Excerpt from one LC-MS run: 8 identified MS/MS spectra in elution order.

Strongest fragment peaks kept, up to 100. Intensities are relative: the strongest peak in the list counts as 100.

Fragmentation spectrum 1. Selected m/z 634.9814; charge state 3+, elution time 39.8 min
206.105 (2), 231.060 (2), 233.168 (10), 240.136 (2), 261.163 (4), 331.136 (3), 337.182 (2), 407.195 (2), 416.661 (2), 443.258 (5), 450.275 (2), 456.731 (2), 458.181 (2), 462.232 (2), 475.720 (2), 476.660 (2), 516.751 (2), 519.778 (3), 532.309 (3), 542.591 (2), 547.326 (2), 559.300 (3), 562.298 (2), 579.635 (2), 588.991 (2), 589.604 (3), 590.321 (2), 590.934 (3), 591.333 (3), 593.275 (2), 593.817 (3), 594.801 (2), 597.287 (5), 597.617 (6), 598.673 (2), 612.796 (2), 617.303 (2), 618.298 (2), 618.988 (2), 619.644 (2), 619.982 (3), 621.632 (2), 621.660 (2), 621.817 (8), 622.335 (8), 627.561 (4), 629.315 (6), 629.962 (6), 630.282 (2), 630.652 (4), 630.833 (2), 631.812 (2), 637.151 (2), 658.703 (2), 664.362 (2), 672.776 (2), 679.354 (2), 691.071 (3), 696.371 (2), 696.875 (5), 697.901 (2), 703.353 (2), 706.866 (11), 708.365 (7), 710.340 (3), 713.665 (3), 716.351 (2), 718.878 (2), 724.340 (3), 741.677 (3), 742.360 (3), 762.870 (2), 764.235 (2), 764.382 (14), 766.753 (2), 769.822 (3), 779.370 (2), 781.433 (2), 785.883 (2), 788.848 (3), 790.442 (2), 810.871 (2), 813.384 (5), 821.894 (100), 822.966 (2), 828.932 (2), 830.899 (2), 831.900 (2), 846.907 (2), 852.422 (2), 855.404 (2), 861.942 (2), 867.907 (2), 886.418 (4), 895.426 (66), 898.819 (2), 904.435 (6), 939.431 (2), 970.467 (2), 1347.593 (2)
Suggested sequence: LFDDGLGFRYEFPAQK [99%]
Elemental formula: C90H127N21O25
Explained peaks:
ion	m/z
int. DD	231.060
a2	233.168
b2	261.163
y4	443.258
y8(2+)	519.778
y5	590.321
y15(3+)	597.287
y15(3+) isotope	597.617
y10(2+)	621.817
precursor-NH3(3+)	629.315
y12(2+)	706.866
y13(2+)	764.382
b13(2+)	779.370
y14-NH3(2+)	813.384
y14(2+)	821.894
y15-H2O(2+)	886.418
y15(2+)	895.426

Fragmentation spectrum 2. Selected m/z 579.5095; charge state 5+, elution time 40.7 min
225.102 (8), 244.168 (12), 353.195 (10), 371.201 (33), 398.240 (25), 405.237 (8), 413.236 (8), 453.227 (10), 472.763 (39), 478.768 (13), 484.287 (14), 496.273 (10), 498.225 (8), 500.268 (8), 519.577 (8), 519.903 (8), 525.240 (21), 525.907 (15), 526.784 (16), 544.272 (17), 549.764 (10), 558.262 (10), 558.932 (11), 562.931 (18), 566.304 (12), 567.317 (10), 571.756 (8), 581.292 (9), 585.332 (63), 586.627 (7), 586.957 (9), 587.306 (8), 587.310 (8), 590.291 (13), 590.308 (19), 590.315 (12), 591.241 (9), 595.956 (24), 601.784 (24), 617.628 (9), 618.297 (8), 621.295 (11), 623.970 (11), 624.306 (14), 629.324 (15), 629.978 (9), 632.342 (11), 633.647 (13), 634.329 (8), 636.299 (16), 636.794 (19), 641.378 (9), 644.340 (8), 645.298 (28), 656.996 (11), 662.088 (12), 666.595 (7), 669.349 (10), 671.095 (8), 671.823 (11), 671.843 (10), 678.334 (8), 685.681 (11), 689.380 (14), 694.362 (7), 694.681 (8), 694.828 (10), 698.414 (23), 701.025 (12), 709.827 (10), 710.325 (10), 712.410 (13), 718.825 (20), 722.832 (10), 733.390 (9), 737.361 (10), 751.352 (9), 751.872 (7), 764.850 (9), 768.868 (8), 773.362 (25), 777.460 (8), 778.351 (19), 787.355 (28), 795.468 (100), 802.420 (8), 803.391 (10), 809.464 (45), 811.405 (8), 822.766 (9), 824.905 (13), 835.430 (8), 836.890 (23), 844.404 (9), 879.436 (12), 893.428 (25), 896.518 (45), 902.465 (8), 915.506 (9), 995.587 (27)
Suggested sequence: LVESMKDVVSHEFFHIVTPLTIHSK [90%]
Elemental formula: C133H209N33O37S
Explained peaks:
ion	m/z
y3-H2O	353.195
y3	371.201
y7(2+)	398.240
int. TPLT	413.236
y4	484.287
y5-H2O	567.317
y5	585.332
b15(3+)	595.956
b16(3+)	633.647
y6	698.414
y7-H2O	777.460
y7	795.468
b7	803.391
b14(2+)	824.905
b15(2+)	893.428
y8	896.518
b8	902.465
y9	995.587

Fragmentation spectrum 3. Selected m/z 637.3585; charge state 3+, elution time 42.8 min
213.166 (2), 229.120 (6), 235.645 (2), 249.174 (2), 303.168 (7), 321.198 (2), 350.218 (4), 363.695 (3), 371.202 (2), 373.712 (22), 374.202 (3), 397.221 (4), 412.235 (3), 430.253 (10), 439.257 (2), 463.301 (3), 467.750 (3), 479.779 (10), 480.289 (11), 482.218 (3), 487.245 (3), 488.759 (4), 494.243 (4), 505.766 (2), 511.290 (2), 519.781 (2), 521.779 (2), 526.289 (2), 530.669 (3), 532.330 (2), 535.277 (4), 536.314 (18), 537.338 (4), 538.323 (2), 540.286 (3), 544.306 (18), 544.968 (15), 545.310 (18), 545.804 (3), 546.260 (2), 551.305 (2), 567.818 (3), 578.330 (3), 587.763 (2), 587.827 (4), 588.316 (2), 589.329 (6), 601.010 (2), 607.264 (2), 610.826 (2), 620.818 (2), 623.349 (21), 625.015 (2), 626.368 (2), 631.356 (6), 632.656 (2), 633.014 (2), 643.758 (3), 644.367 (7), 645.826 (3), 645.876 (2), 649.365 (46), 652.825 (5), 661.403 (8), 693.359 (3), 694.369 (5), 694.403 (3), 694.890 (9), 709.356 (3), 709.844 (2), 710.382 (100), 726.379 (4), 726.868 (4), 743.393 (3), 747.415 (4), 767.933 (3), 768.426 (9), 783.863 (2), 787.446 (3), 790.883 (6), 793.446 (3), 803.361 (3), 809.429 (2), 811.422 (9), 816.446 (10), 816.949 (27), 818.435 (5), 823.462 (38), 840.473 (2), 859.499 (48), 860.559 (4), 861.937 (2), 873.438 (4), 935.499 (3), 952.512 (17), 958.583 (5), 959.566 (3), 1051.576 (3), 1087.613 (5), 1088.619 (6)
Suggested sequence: IHVIDAPIVEISSTFIR [99%]
Elemental formula: C88H144N22O25
Explained peaks:
ion	m/z
int. ID	229.120
y5-H2O(2+)	303.168
b3	350.218
b7(2+)	373.712
y7(2+)	412.235
b8(2+)	430.253
int. PIVE	439.257
b4	463.301
y8-H2O(2+)	467.750
y9(2+)	526.289
y4	536.314
b10(2+)	544.306
b5	578.330
y5	623.349
y11(2+)	631.356
b12(2+)	644.367
b6	649.365
y6-NH3	693.359
y6	710.382
y7	823.462
b8	859.499
y8	952.512
y9	1051.576
b10	1087.613
b10 isotope	1088.619

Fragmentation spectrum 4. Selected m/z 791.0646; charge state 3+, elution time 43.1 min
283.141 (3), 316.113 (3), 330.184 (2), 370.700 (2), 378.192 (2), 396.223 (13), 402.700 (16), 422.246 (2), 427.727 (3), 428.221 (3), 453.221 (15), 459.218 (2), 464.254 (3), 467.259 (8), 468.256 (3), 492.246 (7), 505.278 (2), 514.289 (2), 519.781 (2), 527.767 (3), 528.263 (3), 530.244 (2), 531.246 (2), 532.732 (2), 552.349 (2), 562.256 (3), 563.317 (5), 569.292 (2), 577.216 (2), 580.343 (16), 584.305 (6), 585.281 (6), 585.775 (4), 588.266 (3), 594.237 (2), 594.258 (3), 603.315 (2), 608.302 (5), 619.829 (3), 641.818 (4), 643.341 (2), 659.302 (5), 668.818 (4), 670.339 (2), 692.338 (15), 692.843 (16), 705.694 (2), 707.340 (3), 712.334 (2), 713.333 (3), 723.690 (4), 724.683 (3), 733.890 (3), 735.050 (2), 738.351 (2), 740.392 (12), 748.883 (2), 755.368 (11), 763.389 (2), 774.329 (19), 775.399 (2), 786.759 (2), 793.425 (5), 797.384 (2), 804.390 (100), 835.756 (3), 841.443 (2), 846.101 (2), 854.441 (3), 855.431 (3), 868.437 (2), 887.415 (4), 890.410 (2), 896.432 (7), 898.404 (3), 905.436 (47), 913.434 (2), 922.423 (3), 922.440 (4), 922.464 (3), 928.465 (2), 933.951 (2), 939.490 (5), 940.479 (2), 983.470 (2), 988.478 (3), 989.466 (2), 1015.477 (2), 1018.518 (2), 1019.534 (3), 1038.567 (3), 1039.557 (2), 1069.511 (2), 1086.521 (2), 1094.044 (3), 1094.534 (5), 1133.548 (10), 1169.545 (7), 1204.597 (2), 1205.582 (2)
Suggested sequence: ALPANLPDFVEADITPLEM[Oxidation]GNK [99%]
Elemental formula: C105H167N25O35S
Explained peaks:
ion	m/z
int. PAN	283.141
int. EAD	316.113
y7-CH4SO(2+)	370.700
int. LPAN	396.223
y7(2+)	402.700
y8(2+)	453.221
b5	467.259
a6	552.349
b6-NH3	563.317
b6	580.343
int. PDFVE	588.266
y5	594.258
int. PANLPD	608.302
y6-CH4SO	643.341
int. PDFVEA	659.302
y6	707.340
y7-CH4SO	740.392
b8-NH3	775.399
y7	804.390
y8-CH4SO	841.443
y8-H2O	887.415
y16(2+)	896.432
y8	905.436
b9-NH3	922.464
b9	939.490
y9	1018.518
b10	1038.567
y20(2+)	1094.044
y10	1133.548
y11	1204.597

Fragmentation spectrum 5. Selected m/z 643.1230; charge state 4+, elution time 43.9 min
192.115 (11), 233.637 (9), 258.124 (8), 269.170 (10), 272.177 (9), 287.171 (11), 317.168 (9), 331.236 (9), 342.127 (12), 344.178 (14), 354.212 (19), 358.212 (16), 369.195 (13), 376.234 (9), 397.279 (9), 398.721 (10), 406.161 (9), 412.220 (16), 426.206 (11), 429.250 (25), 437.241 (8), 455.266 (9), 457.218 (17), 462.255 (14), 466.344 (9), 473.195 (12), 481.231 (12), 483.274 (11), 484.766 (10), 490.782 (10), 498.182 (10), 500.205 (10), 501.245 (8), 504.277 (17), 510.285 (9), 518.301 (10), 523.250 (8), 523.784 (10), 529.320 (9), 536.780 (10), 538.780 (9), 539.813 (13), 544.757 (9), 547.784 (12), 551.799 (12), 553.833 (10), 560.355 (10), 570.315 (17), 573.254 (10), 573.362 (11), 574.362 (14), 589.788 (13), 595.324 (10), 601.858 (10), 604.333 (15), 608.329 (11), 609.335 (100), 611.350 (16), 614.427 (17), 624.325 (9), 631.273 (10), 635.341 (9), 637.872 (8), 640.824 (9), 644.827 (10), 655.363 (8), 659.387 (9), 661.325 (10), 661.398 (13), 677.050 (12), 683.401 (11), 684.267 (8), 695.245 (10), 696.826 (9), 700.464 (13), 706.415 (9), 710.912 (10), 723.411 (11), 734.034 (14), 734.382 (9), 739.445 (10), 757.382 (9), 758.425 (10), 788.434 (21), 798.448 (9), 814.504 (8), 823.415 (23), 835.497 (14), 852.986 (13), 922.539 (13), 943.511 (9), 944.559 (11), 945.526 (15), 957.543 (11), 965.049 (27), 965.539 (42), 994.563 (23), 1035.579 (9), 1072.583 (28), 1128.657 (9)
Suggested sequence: AIMLLVPAGKPVDSAIASLLPHLDK [90%]
Elemental formula: C118H201N29O32S
Explained peaks:
ion	m/z
b4	429.250
y10(2+)	553.833
y5	609.335
y18(3+)	611.350
b15-H2O(2+)	723.411
y15(2+)	788.434
y7	835.497
y8	922.539
y19(2+)	965.049

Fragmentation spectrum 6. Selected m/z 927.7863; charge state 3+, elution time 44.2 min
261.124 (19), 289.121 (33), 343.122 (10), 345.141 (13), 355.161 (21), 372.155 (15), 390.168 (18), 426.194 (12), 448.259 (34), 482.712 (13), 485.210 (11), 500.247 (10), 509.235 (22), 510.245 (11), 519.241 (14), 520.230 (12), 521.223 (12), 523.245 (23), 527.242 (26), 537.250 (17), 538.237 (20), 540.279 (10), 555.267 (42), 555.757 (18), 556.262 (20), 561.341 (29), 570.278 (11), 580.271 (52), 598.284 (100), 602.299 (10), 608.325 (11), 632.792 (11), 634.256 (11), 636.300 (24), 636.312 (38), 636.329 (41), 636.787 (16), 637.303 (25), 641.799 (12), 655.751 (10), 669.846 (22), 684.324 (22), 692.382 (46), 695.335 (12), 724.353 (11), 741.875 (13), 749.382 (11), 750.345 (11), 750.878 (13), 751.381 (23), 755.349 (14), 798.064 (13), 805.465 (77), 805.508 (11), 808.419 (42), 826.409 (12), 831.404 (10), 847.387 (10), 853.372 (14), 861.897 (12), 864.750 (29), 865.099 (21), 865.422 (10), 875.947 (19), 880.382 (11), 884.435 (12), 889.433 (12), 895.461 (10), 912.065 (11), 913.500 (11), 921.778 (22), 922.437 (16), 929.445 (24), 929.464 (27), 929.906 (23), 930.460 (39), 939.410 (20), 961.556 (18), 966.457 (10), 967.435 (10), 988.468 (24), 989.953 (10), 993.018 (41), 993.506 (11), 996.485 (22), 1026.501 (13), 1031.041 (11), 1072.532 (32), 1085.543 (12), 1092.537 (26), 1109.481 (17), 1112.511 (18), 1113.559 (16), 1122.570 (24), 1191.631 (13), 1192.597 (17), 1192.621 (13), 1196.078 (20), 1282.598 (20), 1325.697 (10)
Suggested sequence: TAPQEAPISEQEYFDNGVLMIAMVK [99%]
Elemental formula: C123H193N29O40S2
Explained peaks:
ion	m/z
int. SEQ	345.141
int. PQE	355.161
y4	448.259
b5-H2O	509.235
b5	527.242
y5	561.341
b6-H2O	580.271
b6	598.284
int. PISEQE	684.324
y6	692.382
b7	695.335
y13-H2O(2+)	741.875
y13(2+)	750.878
y13(2+) isotope	751.381
y7	805.465
b8	808.419
b9	895.461
precursor-H2O(3+)	921.778
y9	961.556
y19(2+)	1092.537

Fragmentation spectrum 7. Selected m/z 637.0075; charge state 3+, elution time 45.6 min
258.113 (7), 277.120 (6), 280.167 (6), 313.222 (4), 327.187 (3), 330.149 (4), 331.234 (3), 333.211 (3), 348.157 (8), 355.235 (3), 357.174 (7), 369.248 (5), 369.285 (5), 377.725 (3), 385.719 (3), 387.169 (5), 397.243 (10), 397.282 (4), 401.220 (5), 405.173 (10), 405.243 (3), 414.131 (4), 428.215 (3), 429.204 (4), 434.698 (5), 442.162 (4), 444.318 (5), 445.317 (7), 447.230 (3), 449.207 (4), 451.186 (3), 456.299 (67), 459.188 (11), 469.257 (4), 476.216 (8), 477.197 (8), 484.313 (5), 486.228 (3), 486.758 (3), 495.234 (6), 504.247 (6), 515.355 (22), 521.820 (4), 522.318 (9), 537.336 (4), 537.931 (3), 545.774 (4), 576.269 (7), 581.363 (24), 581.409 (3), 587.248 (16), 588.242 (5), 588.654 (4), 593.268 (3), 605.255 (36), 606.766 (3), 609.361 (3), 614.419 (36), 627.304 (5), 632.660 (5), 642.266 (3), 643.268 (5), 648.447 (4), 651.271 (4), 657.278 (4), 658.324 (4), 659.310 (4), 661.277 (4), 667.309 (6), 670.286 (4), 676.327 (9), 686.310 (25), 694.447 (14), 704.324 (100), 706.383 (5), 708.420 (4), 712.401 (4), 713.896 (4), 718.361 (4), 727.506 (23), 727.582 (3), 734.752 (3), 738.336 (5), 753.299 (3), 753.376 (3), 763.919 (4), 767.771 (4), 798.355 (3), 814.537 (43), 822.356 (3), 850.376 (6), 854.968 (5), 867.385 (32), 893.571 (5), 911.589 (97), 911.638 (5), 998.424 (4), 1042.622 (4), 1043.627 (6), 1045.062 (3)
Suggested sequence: EAFEQVYMPSLVALIAK [99%]
Elemental formula: C89H141N19O25S
Explained peaks:
ion	m/z
int. FE	277.120
y3-H2O	313.222
y3	331.234
b3	348.157
int. EQV	357.174
int. ALIA	369.248
int. FEQ-H2O	387.169
int. PSLV	397.243
int. LVAL	397.282
int. FEQ	405.173
y4	444.318
y9(2+)	456.299
b4-H2O	459.188
int. AFEQ	476.216
b4	477.197
int. FEQV	504.247
y5	515.355
y10(2+)	521.820
int. PSLVAL	581.363
b5-H2O	587.248
b5	605.255
y6	614.419
a6	676.327
b6-H2O	686.310
b6	704.324
y7	727.506
y8	814.537
y15(2+)	854.968
b7	867.385
y9	911.589
b8	998.424
y10	1042.622

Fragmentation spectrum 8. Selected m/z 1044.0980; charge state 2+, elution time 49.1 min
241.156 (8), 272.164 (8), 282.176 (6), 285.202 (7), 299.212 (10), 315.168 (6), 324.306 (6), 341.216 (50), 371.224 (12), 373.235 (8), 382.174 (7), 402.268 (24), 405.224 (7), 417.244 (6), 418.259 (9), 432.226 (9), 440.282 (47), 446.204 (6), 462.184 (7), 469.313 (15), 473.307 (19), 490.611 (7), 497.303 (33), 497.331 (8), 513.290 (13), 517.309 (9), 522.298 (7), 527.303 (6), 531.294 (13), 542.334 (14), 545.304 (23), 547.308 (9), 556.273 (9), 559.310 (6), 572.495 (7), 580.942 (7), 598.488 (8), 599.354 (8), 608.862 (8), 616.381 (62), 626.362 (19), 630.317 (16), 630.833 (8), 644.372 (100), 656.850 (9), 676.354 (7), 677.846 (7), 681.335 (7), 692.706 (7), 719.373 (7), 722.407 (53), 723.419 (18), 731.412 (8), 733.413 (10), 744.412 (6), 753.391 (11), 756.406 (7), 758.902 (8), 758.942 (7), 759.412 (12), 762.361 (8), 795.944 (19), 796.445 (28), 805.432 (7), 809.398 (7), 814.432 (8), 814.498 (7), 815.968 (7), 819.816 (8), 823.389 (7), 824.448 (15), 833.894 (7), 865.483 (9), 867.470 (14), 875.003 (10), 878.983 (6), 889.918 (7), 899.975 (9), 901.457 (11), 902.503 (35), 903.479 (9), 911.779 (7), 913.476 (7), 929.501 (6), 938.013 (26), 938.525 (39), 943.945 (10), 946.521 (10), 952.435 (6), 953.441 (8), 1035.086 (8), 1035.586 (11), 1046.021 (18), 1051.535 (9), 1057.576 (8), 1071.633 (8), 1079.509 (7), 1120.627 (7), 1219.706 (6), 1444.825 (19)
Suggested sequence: IVAGVGFPQFSAVLEVAAAIK [99%]
Elemental formula: C99H159N23O26
Explained peaks:
ion	m/z
b4	341.216
int. SAVL	371.224
y4	402.268
b5	440.282
a6	469.313
y5	473.307
b6	497.303
a7	616.381
b7-H2O	626.362
int. PQFSAV	630.317
b7	644.372
y14(2+)	722.407
b8-H2O	723.419
y15(2+)	795.944
y15(2+) isotope	796.445
y8	814.498
y16(2+)	824.448
y17-NH3(2+)	865.483
y18(2+)	902.503
y19-NH3(2+)	929.501
y19(2+)	938.013
precursor-H2O(2+)	1035.086
precursor-NH3(2+)	1035.586
y11	1071.633

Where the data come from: Sample organism: Flavobacterium sp. F52. Sample details: strain: DSM2064 (UW101); material: whole cells; medium: minimal A medium with glucose. Digestion was done with trypsin. Spectra from Orbitrap Fusion.